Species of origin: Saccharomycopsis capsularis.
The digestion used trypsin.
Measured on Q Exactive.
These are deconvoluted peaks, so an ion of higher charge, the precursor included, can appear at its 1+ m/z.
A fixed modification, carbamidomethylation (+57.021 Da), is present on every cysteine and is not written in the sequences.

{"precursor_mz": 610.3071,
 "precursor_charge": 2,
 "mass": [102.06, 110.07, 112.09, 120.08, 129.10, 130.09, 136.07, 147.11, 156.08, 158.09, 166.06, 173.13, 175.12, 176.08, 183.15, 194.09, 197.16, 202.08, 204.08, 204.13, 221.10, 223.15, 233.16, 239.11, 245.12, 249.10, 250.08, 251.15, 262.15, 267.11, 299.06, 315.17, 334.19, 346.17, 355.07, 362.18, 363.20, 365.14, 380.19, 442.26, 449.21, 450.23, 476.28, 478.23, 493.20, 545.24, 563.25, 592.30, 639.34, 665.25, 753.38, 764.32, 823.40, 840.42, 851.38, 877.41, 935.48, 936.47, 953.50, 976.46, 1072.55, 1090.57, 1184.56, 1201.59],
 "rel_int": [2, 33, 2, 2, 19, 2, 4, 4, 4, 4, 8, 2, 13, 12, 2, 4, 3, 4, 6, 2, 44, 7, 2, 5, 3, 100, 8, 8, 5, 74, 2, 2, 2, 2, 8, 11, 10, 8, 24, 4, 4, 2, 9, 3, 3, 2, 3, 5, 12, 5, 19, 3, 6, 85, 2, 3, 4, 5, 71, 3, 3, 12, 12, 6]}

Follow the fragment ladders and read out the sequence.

A precursor at m/z 610.3071 with charge 2+ means a neutral mass of 1218.600 Da.

In the y series, reading runs from the C-terminus and begins at water plus a proton (19.018):
y1 175.12: +156.10 = R
y2 262.15: +87.03 = S
y3 363.20: +101.05 = T
y4 476.28: +113.08 = L/I
y5 639.34: +163.06 = Y
y6 753.38: +114.04 = N
y7 840.42: +87.04 = S
y8 953.50: +113.08 = L/I
y9 1090.57: +137.07 = H
The last y ion falls 129.04 short of MH+, which corresponds to E

Reading the b ions from the N-terminus, with a proton (1.007) as the start:
b2 267.11: +266.10 = a gap consistent with E + H
b3 380.19: +113.08 = L/I

The matched peptide is EHLSNYLTSR, calculated mass 1218.599 Da. Caveat: nothing in these steps tells L from I.

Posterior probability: 99%
Fragment annotation: {"b2-H2O": 249.10, "y7": 840.42, "b2": 267.11, "y8": 953.50, "H immonium": 110.07, "b3": 380.19, "y6": 753.38, "y1": 175.12, "y9": 1090.57, "y5": 639.34, "b3-H2O": 362.18, "y3": 363.20, "y4": 476.28, "int. HL": 251.15, "int. SNY": 365.14, "int. HL-CO": 223.15, "y7-NH3": 823.40, "a2": 239.11, "y2": 262.15, "y8-NH3": 936.47, "Y immonium": 136.07, "int. SN": 202.08, "y1-NH3": 158.09, "b4-H2O": 449.21, "y8-H2O": 935.48, "y9-H2O": 1072.55, "b5-H2O": 563.25, "y2-NH3": 245.12, "int. LSNY": 478.23, "R-NH3 immonium": 112.09, "y3-NH3": 346.17, "int. LSN": 315.17, "a1": 102.06}